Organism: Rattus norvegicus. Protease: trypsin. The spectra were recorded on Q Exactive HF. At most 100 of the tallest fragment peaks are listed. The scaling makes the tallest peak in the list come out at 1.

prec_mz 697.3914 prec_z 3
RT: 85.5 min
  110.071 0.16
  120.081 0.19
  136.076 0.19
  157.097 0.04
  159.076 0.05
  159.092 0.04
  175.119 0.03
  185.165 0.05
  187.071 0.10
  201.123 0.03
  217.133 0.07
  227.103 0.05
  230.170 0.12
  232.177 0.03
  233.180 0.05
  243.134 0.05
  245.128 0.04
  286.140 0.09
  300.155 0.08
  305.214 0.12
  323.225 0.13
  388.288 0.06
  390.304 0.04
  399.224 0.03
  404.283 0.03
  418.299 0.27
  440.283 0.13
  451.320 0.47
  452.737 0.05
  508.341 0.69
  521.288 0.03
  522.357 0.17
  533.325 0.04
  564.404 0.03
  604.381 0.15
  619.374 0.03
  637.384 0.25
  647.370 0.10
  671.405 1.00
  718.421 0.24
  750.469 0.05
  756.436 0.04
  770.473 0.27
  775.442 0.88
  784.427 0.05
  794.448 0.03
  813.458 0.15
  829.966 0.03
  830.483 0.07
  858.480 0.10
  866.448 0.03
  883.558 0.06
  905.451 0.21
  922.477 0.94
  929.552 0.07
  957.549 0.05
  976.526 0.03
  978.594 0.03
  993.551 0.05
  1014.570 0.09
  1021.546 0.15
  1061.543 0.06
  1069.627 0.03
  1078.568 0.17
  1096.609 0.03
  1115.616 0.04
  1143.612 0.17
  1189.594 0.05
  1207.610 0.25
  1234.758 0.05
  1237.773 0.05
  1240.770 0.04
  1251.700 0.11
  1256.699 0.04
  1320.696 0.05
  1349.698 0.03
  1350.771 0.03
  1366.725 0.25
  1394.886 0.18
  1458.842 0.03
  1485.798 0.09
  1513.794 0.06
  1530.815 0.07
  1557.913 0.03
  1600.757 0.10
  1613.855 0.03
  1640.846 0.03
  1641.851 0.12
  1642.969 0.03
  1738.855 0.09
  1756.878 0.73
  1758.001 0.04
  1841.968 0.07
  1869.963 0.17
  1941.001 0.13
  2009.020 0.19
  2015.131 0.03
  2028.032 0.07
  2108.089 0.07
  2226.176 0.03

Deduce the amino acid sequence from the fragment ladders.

In neutral form, the 3+ precursor at m/z 697.3914 has a mass of 2089.152 Da.

Starting from water plus a proton (19.018), the y series reads from the C-terminus:
y1 451.320: +432.302 = K(+304.21)
y2 508.341: +57.021 = G
y3 671.405: +163.064 = Y
y4 770.473: +99.068 = V
y5 883.558: +113.085 = L/I
y(n) 1069.627: +186.069 = possibly W, or A + D, or E + G
Step from the final y ion to the whole peptide (MH+): 1020.53 = residues left unassigned

Here is the b series, read from the N-terminus and starting from a proton (1.007):
b1 418.299: +417.292 = L/I with the terminal +304.21
b2 604.381: +186.082 = W
b3 718.421: +114.040 = N
b4 775.442: +57.021 = G
b5 922.477: +147.035 = M(+15.99)
b6 1021.546: +99.069 = V
b7 1078.568: +57.022 = G
b8 1207.610: +129.042 = E
b9 1320.696: +113.086 = L/I

Record: peptide (+304.21)-IWNGM(+15.99)VGELVYGK(+304.21), matched; mass 2089.153 Da, calculated. The ladders do not distinguish L from I.

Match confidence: secure, 99%
Fragment matches:
- 136.076: immonium Y
- 157.097: int(VG)
- 159.076: int(GE-CO)
- 159.092: immonium W
- 187.071: int(GE)
- 243.134: int(EL)
- 286.140: int(VGE)
- 300.155: int(GEL)
- 305.214: intact tag
- 390.304: a1
- 399.224: int(VGEL)
- 418.299: b1
- 451.320: y1
- 508.341: y2
- 604.381: b2
- 671.405: y3
- 718.421: b3
- 770.473: y4
- 775.442: b4
- 858.480: b5-CH4SO
- 883.558: y5
- 905.451: b5-NH3
- 922.477: b5
- 957.549: b6-CH4SO
- 993.551: a6
- 1014.570: b7-CH4SO
- 1021.546: b6
- 1061.543: b7-NH3
- 1069.627: y7
- 1078.568: b7
- 1143.612: b8-CH4SO
- 1189.594: b8-H2O
- 1207.610: b8
- 1256.699: b9-CH4SO
- 1320.696: b9